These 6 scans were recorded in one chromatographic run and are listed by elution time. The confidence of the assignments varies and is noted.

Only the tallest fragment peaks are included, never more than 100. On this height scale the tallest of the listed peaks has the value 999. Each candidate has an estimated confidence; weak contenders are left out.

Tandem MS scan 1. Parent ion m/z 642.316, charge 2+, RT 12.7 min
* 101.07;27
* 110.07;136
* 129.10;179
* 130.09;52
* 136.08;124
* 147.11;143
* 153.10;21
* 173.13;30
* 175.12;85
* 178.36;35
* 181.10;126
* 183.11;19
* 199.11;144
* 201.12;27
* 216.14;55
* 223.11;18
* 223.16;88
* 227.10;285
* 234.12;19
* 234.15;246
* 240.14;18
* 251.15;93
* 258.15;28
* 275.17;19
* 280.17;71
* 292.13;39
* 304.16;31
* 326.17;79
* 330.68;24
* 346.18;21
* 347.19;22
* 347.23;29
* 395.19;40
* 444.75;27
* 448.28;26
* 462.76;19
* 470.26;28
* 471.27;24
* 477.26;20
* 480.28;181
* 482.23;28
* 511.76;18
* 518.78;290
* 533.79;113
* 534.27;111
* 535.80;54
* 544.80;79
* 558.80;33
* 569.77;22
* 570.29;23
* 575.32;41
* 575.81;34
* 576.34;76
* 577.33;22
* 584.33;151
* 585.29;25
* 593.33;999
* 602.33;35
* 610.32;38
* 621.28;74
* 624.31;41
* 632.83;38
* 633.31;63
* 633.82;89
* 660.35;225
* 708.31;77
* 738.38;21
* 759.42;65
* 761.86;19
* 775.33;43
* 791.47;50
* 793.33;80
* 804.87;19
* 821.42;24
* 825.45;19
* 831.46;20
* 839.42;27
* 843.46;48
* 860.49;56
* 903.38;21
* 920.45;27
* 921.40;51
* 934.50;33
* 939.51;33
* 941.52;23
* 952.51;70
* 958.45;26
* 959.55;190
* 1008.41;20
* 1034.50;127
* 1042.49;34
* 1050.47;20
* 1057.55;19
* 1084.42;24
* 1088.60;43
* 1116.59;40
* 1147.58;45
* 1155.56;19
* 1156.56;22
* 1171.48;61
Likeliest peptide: PEVS(ph)SKGATISK
How sure: 98%
Share of listed intensity explained: 49%
Explained peaks: 147.11 y1, 234.15 y2, 347.23 y3, 448.28 y4, 576.34 y6, 791.47 y8, 227.10 b2, 326.17 b3, 129.10 y1-18, 130.09 y1-17, 216.14 y2-18, 860.49 y9-98, 959.55 y10-98, 480.28 y10-98^2+, 1088.60 y11-98, 544.80 y11-98^2+, 395.19 b4-98, 482.23 b5-98, 610.32 b6-98, 738.38 b8-98, 839.42 b9-98, 952.51 b10-98, 199.11 a2, 593.33 prec-98^2+, 633.31 prec-18^2+, 173.13 IS-28 internal, 183.11 IS-18 internal, 201.12 IS internal, 633.82 prec-18^2+ M+1

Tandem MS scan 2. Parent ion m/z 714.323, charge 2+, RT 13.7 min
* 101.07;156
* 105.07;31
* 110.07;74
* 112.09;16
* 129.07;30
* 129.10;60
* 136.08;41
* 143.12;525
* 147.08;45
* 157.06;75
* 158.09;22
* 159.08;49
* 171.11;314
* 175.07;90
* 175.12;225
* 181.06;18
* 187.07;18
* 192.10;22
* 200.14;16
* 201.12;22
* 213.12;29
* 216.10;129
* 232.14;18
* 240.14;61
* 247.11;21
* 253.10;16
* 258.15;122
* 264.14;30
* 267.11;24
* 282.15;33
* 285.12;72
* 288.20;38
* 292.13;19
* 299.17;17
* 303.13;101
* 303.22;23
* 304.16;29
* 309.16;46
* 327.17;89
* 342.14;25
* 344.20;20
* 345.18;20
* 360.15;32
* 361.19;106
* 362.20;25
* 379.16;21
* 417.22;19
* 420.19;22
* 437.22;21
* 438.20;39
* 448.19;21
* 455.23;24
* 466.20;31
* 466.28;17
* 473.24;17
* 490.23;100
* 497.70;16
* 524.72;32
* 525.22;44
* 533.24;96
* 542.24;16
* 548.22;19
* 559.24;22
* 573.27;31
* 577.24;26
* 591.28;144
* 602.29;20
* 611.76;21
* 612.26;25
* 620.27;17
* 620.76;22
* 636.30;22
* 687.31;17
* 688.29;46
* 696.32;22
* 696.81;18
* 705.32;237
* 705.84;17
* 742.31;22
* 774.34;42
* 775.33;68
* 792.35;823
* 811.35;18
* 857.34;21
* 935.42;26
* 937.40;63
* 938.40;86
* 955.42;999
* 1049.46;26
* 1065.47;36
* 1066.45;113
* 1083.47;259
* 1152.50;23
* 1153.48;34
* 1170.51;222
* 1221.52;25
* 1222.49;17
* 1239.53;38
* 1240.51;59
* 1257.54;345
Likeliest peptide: GISSQYSNTEE(cam)R
How sure: 50%
Other contenders: GISSQYSNTE(cam)ER - 25%; another sequence or form - 25%
Positional isomers that this scan does not fully resolve.
Explained peaks, taking the likeliest candidate: 175.12 y1, 361.19 y2, 490.23 y3, 591.28 y4, 705.32 y5, 792.35 y6, 955.42 y7, 1083.47 y8, 542.24 y8^2+, 1170.51 y9, 1257.54 y10, 171.11 b2, 258.15 b3, 345.18 b4, 473.24 b5, 636.30 b6, 158.09 y1-17, 573.27 y4-18, 687.31 y5-18, 688.29 y5-17, 774.34 y6-18, 775.33 y6-17, 937.40 y7-18, 938.40 y7-17, 1065.47 y8-18, 1066.45 y8-17, 533.24 y8-18^2+, 1152.50 y9-18, 1153.48 y9-17, 577.24 y9-17^2+, 1239.53 y10-18, 1240.51 y10-17, 620.27 y10-18^2+, 620.76 y10-17^2+, 240.14 b3-18, 327.17 b4-18, 455.23 b5-18, 1049.46 b10-18, 143.12 a2, 147.08 SS-28 internal, 157.06 SS-18 internal, 175.07 SS internal, 201.12 IS internal, 216.10 SQ internal, 264.14 QY-28 internal, 285.12 SSQ-18 internal, 292.13 QY internal, 303.13 SSQ internal, 379.16 SQY internal, 466.20 SSQY internal, 101.07 immonium Q, 112.09 immonium R-17, 136.08 immonium Y

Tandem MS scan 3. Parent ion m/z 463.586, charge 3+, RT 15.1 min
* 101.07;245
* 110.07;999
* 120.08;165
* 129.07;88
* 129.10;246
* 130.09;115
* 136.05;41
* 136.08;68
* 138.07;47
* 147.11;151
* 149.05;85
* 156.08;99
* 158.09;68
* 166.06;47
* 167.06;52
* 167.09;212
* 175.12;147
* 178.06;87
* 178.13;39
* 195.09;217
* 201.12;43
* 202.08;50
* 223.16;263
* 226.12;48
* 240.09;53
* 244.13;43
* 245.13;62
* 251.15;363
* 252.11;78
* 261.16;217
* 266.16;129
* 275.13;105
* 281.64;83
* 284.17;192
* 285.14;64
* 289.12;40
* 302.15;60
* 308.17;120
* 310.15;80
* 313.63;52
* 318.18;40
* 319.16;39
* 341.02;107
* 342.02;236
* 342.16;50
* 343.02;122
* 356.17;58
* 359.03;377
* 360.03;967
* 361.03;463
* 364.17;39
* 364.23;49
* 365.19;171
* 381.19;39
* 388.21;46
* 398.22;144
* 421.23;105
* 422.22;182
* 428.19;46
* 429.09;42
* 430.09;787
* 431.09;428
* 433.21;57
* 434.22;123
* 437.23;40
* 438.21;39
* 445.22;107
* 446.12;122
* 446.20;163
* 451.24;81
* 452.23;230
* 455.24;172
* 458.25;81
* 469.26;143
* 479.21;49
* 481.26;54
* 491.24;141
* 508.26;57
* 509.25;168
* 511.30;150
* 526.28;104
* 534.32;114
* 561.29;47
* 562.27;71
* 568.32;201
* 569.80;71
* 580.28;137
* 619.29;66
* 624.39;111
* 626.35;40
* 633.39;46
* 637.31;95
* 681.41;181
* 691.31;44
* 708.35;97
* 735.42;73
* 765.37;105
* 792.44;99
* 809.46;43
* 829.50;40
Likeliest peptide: HLGGSQQLLH(cam)NK
How sure: 75%
Other contenders: another sequence or form - 25%
Explained peaks: 147.11 y1, 261.16 y2, 455.24 y3, 568.32 y4, 681.41 y5, 809.46 y6, 569.80 y10^2+, 626.35 y11^2+, 251.15 b2, 308.17 b3, 365.19 b4, 452.23 b5, 580.28 b6, 708.35 b7, 129.10 y1-18, 130.09 y1-17, 244.13 y2-17, 437.23 y3-18, 438.21 y3-17, 792.44 y6-17, 561.29 y10-17^2+, 434.22 b5-18, 281.64 b6-18^2+, 223.16 a2, 202.08 GGS internal, 422.22 LH(cam)N internal, 101.07 immonium Q, 110.07 immonium H

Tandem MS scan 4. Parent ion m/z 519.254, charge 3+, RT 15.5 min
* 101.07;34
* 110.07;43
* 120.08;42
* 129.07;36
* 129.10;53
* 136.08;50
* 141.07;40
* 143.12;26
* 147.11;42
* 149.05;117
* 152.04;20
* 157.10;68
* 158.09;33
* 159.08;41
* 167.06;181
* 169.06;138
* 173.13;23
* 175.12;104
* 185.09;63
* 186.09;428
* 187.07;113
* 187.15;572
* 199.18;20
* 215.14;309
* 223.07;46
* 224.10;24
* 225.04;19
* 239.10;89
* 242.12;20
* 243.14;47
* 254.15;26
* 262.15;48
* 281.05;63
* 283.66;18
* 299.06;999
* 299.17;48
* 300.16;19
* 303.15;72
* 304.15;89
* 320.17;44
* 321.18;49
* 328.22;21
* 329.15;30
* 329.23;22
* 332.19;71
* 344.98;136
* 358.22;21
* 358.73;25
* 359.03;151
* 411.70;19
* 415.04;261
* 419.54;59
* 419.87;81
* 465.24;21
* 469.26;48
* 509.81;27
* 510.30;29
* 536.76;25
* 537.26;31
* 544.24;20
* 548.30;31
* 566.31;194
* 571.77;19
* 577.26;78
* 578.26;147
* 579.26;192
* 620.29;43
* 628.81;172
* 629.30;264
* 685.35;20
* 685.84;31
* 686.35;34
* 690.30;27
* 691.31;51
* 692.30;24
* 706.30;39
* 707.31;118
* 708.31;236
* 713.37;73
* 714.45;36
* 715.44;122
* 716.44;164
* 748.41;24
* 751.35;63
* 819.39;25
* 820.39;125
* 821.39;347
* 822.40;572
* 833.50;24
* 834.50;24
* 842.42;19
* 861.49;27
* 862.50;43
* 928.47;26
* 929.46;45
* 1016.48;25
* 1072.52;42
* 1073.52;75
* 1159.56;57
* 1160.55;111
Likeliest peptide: GQLPSGSSQ(deam)FPHGQK
How sure: 99%
Share of listed intensity explained: 23%
Explained peaks: 147.11 y1, 332.19 y3, 469.26 y4, 566.31 y5, 283.66 y5^2+, 713.37 y6, 842.42 y7, 929.46 y8, 465.24 y8^2+, 1016.48 y9, 1073.52 y10, 537.26 y10^2+, 1160.55 y11, 629.30 y12^2+, 419.87 y12^3+, 685.84 y13^2+, 186.09 b2, 299.17 b3, 129.10 y1-18, 571.77 y11-18^2+, 620.29 y12-18^2+, 169.06 b2-17, 158.09 a2, 224.10 PSG-18 internal, 242.12 PSG internal, 329.15 PSGS internal, 101.07 immonium Q, 110.07 immonium H, 120.08 immonium F, 686.35 y13^2+ M+1

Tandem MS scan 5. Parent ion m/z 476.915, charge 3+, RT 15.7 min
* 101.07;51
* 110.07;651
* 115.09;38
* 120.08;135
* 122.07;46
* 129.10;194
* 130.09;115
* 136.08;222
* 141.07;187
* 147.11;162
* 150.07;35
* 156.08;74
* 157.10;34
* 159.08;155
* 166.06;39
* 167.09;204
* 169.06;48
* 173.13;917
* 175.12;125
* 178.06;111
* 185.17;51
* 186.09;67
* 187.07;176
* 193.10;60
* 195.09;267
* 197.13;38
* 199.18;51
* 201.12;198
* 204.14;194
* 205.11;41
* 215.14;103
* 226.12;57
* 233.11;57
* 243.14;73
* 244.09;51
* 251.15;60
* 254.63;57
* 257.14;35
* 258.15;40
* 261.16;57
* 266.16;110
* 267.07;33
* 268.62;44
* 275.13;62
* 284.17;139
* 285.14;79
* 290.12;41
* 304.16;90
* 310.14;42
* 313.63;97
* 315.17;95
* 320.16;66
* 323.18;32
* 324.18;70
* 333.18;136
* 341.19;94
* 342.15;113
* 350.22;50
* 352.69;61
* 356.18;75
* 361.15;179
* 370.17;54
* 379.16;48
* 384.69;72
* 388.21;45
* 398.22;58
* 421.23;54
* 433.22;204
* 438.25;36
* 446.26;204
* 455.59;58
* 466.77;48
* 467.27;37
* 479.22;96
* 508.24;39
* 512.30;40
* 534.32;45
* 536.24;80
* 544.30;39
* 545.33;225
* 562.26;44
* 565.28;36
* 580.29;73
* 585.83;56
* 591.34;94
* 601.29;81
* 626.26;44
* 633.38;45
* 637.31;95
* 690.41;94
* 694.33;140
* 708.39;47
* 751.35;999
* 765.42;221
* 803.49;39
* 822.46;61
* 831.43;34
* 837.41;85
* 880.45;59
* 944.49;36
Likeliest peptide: GHFHM(ox)IVIH(cam)HK
How sure: 30%
Other contenders: GHFHM(ox)IVIHH(cam)K - 10%; another sequence or form - 60%
Positional isomers that this scan does not fully resolve.
Explained peaks, taking the likeliest candidate: 147.11 y1, 284.17 y2, 591.34 y4, 690.41 y5, 803.49 y6, 544.30 y8^2+, 195.09 b2, 479.22 b4, 626.26 b5, 313.63 b5^2+, 370.17 b6^2+, 129.10 y1-18, 130.09 y1-17, 266.16 y2-18, 512.30 y8-64^2+, 562.26 b5-64, 167.09 a2, 455.59 prec-64^3+, 110.07 immonium H, 120.08 immonium F

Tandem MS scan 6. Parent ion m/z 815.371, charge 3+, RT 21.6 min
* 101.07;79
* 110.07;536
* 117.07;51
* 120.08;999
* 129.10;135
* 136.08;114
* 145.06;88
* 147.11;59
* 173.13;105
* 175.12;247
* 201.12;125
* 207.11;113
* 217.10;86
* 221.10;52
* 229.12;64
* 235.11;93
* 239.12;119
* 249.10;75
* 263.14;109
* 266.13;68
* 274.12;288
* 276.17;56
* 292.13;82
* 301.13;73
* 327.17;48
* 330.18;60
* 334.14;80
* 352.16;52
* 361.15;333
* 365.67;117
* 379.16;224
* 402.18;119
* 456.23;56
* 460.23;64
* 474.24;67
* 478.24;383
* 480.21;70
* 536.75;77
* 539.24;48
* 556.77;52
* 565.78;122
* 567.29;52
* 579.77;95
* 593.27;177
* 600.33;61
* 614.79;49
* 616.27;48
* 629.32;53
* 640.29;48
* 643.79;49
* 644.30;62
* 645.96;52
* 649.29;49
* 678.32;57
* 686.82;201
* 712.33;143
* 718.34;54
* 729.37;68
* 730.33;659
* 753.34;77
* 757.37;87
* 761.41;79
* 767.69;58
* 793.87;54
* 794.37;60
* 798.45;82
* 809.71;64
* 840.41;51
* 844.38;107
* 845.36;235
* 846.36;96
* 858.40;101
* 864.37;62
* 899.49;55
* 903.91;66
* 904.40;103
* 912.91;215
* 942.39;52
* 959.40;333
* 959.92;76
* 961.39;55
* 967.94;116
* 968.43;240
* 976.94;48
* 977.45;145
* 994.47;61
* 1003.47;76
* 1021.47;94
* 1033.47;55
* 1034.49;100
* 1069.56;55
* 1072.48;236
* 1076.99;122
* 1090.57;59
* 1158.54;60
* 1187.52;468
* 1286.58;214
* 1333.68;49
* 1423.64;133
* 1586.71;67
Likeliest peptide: GSFSIQHTYHVDINDHDW(ox)TR
How sure: 90%
Share of listed intensity explained: 81%
Explained peaks: 175.12 y1, 276.17 y2, 478.24 y3, 593.27 y4, 730.33 y5, 365.67 y5^2+, 845.36 y6, 959.40 y7, 480.21 y7^2+, 1072.48 y8, 536.75 y8^2+, 1187.52 y9, 1286.58 y10, 643.79 y10^2+, 1423.64 y11, 712.33 y11^2+, 1586.71 y12, 793.87 y12^2+, 844.38 y13^2+, 912.91 y14^2+, 976.94 y15^2+, 1033.47 y16^2+, 1076.99 y17^2+, 718.34 y17^3+, 145.06 b2, 292.13 b3, 379.16 b4, 757.37 b7, 858.40 b8, 1021.47 b9, 1158.54 b10, 579.77 b10^2+, 686.82 b12^2+, 460.23 y3-18, 942.39 y7-17, 903.91 y14-18^2+, 904.40 y14-17^2+, 967.94 y15-18^2+, 968.43 y15-17^2+, 274.12 b3-18, 361.15 b4-18, 474.24 b5-18, 840.41 b8-18, 1003.47 b9-18, 678.32 b12-17^2+, 117.07 a2, 729.37 a7, 809.71 prec-17^3+, 173.13 SI-28 internal, 201.12 SI internal, 207.11 SF-28 internal, 217.10 SF-18 internal, 221.10 HT-18 internal, 229.12 DI internal, 235.11 SF internal, 239.12 HT internal, 266.13 QH internal, 301.13 YH internal, 352.16 HVD internal, 402.18 HTY internal, 539.24 HTYH internal, 101.07 immonium Q, 110.07 immonium H, 120.08 immonium F, 136.08 immonium Y, 644.30 y10^2+ M+1, 794.37 y12^2+ M+1

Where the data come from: The sample was sourced from Homo sapiens. Hypotonic sperm lysis, reduction/alkylation, HCl acid extraction and TCA precipitation of protamines; SDS-PAGE protamine 1/2 bands digested with trypsin, chymotrypsin or elastase; nanoLC C18 30 min gradient, Orbitrap Fusion Lumos data-dependent MS/MS. Sample conditions: material: sperm; extract: acid-extracted protamines, gel bands of protamine 1 and 2. The proteins had been digested by trypsin. Measurements were performed with Orbitrap Fusion Lumos as the instrument.